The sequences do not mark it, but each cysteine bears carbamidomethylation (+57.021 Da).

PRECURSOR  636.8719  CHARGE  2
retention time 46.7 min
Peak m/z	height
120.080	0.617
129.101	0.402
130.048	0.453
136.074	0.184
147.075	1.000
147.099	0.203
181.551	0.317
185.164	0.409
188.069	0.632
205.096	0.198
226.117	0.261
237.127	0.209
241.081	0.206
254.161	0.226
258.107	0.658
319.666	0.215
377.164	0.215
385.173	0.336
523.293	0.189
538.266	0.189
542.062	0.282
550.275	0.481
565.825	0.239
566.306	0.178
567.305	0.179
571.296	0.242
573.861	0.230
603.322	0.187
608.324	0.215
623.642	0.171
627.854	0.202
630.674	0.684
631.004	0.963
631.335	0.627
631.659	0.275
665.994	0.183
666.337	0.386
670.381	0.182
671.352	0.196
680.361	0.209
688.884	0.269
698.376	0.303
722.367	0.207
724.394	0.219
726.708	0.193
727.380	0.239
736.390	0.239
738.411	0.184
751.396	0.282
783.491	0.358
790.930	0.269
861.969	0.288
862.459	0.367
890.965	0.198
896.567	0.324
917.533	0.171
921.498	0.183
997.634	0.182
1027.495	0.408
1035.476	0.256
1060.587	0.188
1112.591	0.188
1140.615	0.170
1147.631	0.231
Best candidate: IVEKSILLTEQ (prob. 99%)
Mods: none
Formula: C57H101N13O19
Precursor error: -3.5 ppm
Intensity explained: 22%
Taxon: Homo sapiens
Observed mass: 1271.729 Da
Residues whose order the peaks leave open: I1-V2, E3-I6
Peak identities: 130.05 y1-NH3 | 147.08 y1 | 185.16 a2 | 258.11 y2-H2O | 377.16 y3 | 603.32 y5 | 627.85 prec-H2O²⁺ | 783.49 b7 | 896.57 b8 | 997.63 b9 | 1060.59 y9

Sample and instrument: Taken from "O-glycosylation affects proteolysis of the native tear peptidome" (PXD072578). Origin (species): Homo sapiens. The peptides were not produced by a protease digestion step. Fragmentation was carried out by HCD, with Orbitrap Eclipse as the instrument.